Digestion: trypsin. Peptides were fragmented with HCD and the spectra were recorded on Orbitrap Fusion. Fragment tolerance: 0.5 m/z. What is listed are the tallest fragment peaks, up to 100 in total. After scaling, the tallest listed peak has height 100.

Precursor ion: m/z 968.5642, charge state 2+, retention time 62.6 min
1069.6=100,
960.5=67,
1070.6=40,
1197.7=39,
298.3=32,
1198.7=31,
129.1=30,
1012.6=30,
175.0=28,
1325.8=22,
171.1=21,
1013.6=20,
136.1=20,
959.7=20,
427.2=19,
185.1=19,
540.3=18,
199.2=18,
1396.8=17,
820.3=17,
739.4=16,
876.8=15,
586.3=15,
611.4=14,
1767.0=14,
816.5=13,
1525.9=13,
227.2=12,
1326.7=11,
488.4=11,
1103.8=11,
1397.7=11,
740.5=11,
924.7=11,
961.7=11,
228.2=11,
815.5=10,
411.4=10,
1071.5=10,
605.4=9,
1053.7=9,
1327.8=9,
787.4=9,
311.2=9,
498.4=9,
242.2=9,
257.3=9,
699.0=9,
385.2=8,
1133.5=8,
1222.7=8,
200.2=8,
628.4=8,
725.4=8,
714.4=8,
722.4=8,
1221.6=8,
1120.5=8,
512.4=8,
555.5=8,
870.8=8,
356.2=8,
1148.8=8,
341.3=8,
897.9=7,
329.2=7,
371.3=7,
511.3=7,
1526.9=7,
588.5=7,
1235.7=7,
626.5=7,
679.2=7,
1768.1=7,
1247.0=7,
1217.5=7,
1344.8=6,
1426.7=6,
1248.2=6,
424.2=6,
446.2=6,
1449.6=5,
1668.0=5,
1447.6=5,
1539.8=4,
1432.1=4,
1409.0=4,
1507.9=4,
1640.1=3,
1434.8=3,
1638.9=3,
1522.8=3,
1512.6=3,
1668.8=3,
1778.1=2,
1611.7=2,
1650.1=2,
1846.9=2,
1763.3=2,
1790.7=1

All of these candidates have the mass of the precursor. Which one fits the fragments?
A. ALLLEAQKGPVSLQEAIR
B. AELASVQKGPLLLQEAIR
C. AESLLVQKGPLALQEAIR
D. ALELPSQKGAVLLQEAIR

Option A: ALLLEAQKGPVSLQEAIR.

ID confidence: 99%
Annotated peaks: 1069.6 [y10], 960.5 [parent-NH3^2], 1070.6 [y10 M+1], 1197.7 [y11], 298.3 [b3], 1198.7 [y11 M+1], 1012.6 [y9], 175.0 [y1], 1325.8 [y12], 1013.6 [y9 M+1], 959.7 [parent-H2O^2], 185.1 [b2], 540.3 [b5], 1396.8 [y13], 820.3 [y15^2], 739.4 [b7], 876.8 [y16^2], 611.4 [b6], 816.5 [y7], 1525.9 [y14], 1326.7 [y12 M+1], 488.4 [y4], 1397.7 [y13 M+1], 411.4 [b4], 699.0 [y13^2], 722.4 [b7-NH3], 1120.5 [b11], 512.4 [a5], 341.3 [y3-H2O], 511.3 [b10^2], 1526.9 [y14 M+1], 1507.9 [y14-H2O], 1638.9 [y15]